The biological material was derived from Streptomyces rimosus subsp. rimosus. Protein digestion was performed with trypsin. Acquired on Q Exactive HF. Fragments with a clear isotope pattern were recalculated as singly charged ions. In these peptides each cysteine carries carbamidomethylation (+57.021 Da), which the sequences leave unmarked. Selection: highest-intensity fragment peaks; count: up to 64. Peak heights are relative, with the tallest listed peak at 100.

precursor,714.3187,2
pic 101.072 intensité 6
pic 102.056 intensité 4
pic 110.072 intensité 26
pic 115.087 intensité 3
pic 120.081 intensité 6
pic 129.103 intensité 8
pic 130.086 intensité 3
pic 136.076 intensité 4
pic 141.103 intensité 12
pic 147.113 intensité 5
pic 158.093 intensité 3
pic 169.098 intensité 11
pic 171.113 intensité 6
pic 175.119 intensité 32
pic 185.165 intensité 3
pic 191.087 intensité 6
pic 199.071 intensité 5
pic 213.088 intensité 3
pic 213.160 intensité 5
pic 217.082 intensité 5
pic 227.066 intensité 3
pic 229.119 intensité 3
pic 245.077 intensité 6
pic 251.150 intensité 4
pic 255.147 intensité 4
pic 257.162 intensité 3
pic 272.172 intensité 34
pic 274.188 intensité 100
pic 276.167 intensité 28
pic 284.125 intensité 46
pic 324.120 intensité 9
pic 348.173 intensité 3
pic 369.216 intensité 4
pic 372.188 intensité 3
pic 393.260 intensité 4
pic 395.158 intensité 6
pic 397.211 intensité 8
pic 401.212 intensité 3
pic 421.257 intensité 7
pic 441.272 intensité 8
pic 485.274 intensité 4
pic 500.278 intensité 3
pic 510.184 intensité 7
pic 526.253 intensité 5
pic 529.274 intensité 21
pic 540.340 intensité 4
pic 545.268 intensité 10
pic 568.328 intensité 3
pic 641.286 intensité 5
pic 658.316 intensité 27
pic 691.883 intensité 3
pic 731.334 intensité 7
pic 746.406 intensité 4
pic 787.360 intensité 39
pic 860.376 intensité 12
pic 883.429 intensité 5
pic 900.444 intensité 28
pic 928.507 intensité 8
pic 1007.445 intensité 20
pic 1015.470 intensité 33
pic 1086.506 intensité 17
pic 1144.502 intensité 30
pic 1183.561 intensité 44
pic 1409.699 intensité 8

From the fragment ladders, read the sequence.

Precursor m/z 714.3187 at 2+ works out to 1426.623 Da neutral mass.

y fragments, read from the C-terminus, starting with one water and one proton (19.018):
y1 175.119: +156.101 = R
y2 272.172: +97.053 = P
y3 401.212: +129.040 = E
y(n) 529.274: +128.062 = possibly Q, or A + G
y(n) 658.316: +129.042 = E
y(n) 787.360: +129.044 = E
y(n) 900.444: +113.084 = L/I
y(n) 1015.470: +115.026 = D
y(n) 1086.506: +71.036 = A
y(n) 1183.561: +97.055 = P
Spacing between the final y ion and MH+: 244.07 = possibly D + E, or M(+15.99) + P

From the N-terminus, the b series, with one proton (1.007) as its origin:
b2 245.077: +244.070 = possibly D + E, or M(+15.99) + P
b(n) 641.286: +396.209 = an unread stretch

These steps get as far as {244.070}PADLEE{128.062}EPR, leaving the gaps open. L = Leu or Ile.

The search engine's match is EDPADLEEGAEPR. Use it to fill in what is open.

The gap of 244.070 is ED, calculated 244.070.
The gap of 128.062 is GA, calculated 128.059.
Whole peptide: calculated 1426.621 Da, measured 1426.623.

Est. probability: 0.99
Peak labels: 175.119 (y1), 272.172 (y2), 401.212 (y3), 529.274 (y5), 658.316 (y6), 787.360 (y7), 900.444 (y8), 1015.470 (y9), 1086.506 (y10), 1183.561 (y11), 245.077 (b2), 641.286 (b6), 158.093 (y1-NH3), 255.147 (y2-NH3), 227.066 (b2-H2O), 324.120 (b3-H2O), 395.158 (b4-H2O), 510.184 (b5-H2O), 102.056 (a1), 217.082 (a2), 141.103 (int. PA-CO), 169.098 (int. PA), 213.088 (int. DP), 229.119 (int. DL), 284.125 (int. DPA), 397.211 (int. PADL), 526.253 (int. PADLE)